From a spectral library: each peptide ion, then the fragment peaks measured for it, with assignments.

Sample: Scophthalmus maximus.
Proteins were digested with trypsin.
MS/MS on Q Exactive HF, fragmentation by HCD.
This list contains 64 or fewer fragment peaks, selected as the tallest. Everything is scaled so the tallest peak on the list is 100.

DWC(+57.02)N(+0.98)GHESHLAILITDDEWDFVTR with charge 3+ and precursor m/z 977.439
110.071 = 8 (immonium H)
120.081 = 17 (immonium F)
129.102 = 7
133.043 = 7 (immonium C(cam))
136.075 = 11
147.113 = 5
159.092 = 7 (immonium W)
175.119 = 9 (y1)
199.182 = 7 (internal IL-CO)
201.123 = 4 (internal VT)
227.176 = 6 (internal IL)
274.118 = 10 (a2)
276.168 = 6 (y2)
302.113 = 11 (b2)
462.145 = 5 (b3)
522.304 = 13 (y4)
562.695 = 15 (b9++)
605.236 = 12
605.748 = 5
619.239 = 25 (b10++)
637.339 = 10 (y5)
640.768 = 5
645.753 = 6 (b11-H2O++)
654.263 = 10
654.756 = 100 (b11++)
697.301 = 14
700.822 = 6
710.809 = 9
711.299 = 83 (b12++)
712.812 = 5
753.839 = 9
754.355 = 7
767.362 = 5
767.842 = 44 (b13++)
771.322 = 8
781.406 = 5
823.410 = 14 (y6)
824.394 = 13 (b14++)
847.384 = 5
952.452 = 13 (y7)
953.475 = 6
960.471 = 7
969.480 = 4
971.488 = 4
1033.519 = 5
1067.484 = 21 (y8)
1092.582 = 11
1124.396 = 5 (b9)
1177.609 = 6
1182.507 = 28 (y9)
1235.080 = 5 (y21++)
1235.581 = 8 (y21++ M+1)
1282.704 = 4
1283.552 = 70 (y10)
1308.543 = 7
1315.139 = 6
1315.615 = 6
1396.644 = 40 (y11)
1421.622 = 8
1509.727 = 27 (y12)
1534.691 = 5 (b13)
1622.807 = 7 (y13)
1623.832 = 8
1693.869 = 4
Chance of being right: 90%

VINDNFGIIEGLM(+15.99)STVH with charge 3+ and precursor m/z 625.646
110.072 = 14 (immonium H)
120.081 = 35 (immonium F)
129.103 = 18
136.076 = 30
143.118 = 18 (internal GI-CO)
147.113 = 11
156.077 = 40 (y1)
159.091 = 8
171.113 = 8 (internal GI)
175.119 = 8
185.165 = 50 (a2)
187.144 = 10
201.124 = 11 (internal TV)
213.160 = 18 (b2)
215.139 = 19 (internal IE-CO)
225.973 = 12
230.078 = 9 (internal ND)
235.108 = 27
243.135 = 26 (internal IE)
255.144 = 9 (y2)
263.102 = 27
300.156 = 9 (internal IEG)
344.120 = 7 (internal NDN)
352.174 = 9 (y6++)
356.191 = 7 (y3)
376.184 = 9
381.188 = 7
442.227 = 7 (b4)
443.227 = 28 (y4)
498.262 = 7
556.274 = 12 (b5)
590.257 = 35 (y5)
591.271 = 10
617.349 = 8
644.266 = 10
661.300 = 10
696.366 = 19 (y7-CH4SO)
698.315 = 10
703.342 = 16 (b6)
726.317 = 12
742.360 = 8 (b7-H2O)
743.340 = 27 (b7-NH3)
757.358 = 10
760.365 = 100 (b7)
803.456 = 28
804.472 = 9
825.407 = 20 (y8-CH4SO)
828.427 = 9
839.401 = 12
856.420 = 24 (b8-NH3)
871.404 = 20 (y8-H2O)
872.394 = 8
873.442 = 24 (b8)
874.491 = 33
875.506 = 16
889.412 = 58 (y8)
890.403 = 21
938.495 = 9 (y9-CH4SO)
939.484 = 7
986.533 = 7 (b9)
987.572 = 7
1002.499 = 27 (y9)
1027.478 = 18
1172.610 = 10 (b11)
Chance of being right: 99%